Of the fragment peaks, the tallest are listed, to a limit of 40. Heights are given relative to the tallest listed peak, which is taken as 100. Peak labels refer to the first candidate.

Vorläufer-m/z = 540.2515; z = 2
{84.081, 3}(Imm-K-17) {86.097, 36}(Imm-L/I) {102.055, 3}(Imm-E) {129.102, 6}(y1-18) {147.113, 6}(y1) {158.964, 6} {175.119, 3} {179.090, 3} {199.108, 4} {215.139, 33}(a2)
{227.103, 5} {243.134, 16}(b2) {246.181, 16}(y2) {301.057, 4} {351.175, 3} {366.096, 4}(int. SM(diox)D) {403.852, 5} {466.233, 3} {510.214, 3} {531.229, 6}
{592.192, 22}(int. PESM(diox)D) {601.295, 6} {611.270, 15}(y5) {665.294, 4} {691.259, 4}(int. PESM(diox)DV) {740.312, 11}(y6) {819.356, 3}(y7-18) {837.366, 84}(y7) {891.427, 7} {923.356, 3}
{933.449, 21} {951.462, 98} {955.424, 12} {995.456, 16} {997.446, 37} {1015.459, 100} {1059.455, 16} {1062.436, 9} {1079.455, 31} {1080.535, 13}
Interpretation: IEPESM(diox)DVK
Assignment confidence: 0.85
Other contenders: anything else (confidence 0.15)
PTMs: dioxidation on M6; Formula: C44H74N10O19S; Precursor mass error: +3.0 ppm; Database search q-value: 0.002; From protein: Putative Copper resistance D domain protein (NCAV_1576, A0A2K5ASY5); Position in protein: 743-751; Species: Candidatus Nitrosocaldus; Measured neutral mass: 1078.488 Da; Stretches of unproven order: I1-E2, S5-D7

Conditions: The sample derives from Candidatus Nitrosocaldus cavascurensis. Conditions of this sample: material: cell membrane fraction; medium: freshwater medium with 1 mM ammonium chloride and 1 mM pyruvate; setting: bioreactor batch culture at 68 °C, pH 7.0; extract: n-dodecyl-beta-D-maltoside solubilized membrane proteins, blue-native PAGE gel bands. Proteolytic enzyme: trypsin. The instrument in this experiment was Q Exactive HF. Fragment peaks have been charge-reduced to 1+ wherever their charge could be determined.